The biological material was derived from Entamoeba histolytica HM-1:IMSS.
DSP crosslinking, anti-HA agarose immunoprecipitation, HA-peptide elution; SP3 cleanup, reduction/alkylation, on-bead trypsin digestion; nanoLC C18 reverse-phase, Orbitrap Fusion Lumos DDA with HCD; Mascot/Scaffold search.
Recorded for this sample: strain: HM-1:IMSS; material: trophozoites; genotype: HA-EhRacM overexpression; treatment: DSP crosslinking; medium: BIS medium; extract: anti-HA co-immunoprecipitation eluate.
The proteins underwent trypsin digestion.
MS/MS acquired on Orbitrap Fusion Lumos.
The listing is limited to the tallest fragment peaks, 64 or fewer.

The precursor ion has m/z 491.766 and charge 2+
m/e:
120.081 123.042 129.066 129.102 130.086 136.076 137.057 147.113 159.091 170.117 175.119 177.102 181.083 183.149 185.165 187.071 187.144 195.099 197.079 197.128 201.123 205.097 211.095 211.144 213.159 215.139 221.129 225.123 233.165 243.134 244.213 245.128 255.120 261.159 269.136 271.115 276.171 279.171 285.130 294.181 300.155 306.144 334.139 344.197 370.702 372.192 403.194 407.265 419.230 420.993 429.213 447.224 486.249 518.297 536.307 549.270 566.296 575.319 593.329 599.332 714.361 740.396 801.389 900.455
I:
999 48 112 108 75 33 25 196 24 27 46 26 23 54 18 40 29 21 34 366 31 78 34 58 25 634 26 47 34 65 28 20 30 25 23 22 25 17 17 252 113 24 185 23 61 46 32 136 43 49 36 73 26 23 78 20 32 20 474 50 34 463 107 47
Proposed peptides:
  EIFGELFK (99%)
Chemical formula: C48H71N9O13 | Monoisotopic mass: 981.5171 Da | Residues whose order the peaks leave open: E1-I2
Matched peaks: y(1) (147.113) | y(2) (294.181) | y(3) (407.265) | y(4) (536.307) | y(5) (593.329) | y(6) (740.396) | y(6)^2 (370.702) | b(2) (243.134) | b(4) (447.224) | y(1)-H2O (129.102) | y(1)-NH3 (130.086) | y(2)-H2O (276.171) | y(4)-H2O (518.297) | y(5)-H2O (575.319) | b(2)-H2O (225.123) | b(3)-H2O (372.192) | b(4)-H2O (429.213) | a(2) (215.139) | a(4) (419.230) | FG-CO internal (177.102) | GE internal (187.071) | FG internal (205.097) | IF-CO internal (233.165) | IF internal (261.159) | GEL internal (300.155) | FGE internal (334.139) | immonium F (120.081)